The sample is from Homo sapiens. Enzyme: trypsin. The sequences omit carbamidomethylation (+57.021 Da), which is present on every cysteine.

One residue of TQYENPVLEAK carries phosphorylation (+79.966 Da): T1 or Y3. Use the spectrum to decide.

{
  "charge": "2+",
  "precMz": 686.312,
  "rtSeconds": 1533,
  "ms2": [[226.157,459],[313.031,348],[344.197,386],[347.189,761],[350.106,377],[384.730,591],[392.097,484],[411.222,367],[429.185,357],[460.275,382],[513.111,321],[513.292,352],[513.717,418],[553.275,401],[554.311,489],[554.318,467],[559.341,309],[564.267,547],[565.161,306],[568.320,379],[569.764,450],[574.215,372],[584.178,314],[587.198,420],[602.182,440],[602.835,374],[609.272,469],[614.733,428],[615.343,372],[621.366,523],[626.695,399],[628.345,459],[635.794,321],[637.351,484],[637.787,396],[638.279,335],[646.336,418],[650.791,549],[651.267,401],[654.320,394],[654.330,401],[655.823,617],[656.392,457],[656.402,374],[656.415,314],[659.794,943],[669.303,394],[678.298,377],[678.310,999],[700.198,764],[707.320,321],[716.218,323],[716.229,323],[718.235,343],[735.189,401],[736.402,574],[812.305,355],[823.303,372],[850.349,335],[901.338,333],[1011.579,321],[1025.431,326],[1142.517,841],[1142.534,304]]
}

Evidence: y10++ at 635.794 and y9 at 1142.517. Fits Y3. Does not fit T1. Result: site Y3, TQY[+79.9663]ENPVLEAK.

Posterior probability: 99%
Peak assignments: {"347.189": "y3", "460.275": "y4", "559.341": "y5", "584.178": "b4-H2O", "602.182": "b4", "635.794": "y10++", "656.402": "y6", "716.229": "b5", "1025.431": "b8", "1142.517": "y9"}